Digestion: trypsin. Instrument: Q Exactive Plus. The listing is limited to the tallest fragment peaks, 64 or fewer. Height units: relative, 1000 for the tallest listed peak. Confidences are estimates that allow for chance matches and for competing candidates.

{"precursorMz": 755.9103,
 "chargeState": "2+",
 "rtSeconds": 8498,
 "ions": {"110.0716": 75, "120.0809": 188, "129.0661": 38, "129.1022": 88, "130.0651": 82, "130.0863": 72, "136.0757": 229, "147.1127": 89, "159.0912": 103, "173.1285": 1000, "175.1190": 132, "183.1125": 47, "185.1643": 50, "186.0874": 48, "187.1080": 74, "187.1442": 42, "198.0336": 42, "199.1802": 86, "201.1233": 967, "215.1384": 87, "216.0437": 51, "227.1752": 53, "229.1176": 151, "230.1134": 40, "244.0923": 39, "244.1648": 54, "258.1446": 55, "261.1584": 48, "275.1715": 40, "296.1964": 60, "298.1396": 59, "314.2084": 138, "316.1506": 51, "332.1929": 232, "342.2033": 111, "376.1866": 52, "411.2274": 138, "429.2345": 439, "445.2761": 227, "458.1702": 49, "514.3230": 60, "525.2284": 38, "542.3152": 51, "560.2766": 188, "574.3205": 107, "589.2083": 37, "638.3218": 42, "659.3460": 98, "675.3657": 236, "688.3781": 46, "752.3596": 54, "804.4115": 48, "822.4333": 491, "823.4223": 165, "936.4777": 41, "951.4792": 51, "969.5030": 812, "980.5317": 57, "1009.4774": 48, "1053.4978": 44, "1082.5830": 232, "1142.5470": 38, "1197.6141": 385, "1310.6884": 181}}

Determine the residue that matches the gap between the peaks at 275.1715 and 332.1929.
The distance between the peaks is 57.0214, which fits the residue mass of glycine (G), 57.0215.

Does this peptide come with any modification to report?
No.

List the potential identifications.
#1 SLLDIFFTELGQK (99%)

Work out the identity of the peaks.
[(120.08, "F immonium"), (129.10, "y1-H2O"), (130.09, "y1-NH3"), (147.11, "y1"), (173.13, "a2"), (183.11, "b2-H2O"), (186.09, "GQ internal"), (199.18, "LL-CO internal"), (201.12, "b2"), (227.18, "LL internal"), (229.12, "LD internal"), (258.14, "y2-NH3"), (261.16, "IF internal"), (275.17, "y2"), (296.20, "b3-H2O"), (314.21, "b3"), (332.19, "y3"), (342.20, "LLD internal"), (376.19, "DIF internal"), (411.23, "b4-H2O"), (429.23, "b4"), (445.28, "y4"), (514.32, "a5"), (542.32, "b5"), (574.32, "y5"), (675.37, "y6"), (822.43, "y7"), (969.50, "y8"), (1082.58, "y9"), (1197.61, "y10"), (1310.69, "y11")]

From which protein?
Phragmoplastin DRP1B (DRP1B, Q84XF3), residues 555 to 567 (not unique: other genes encoding it, 2).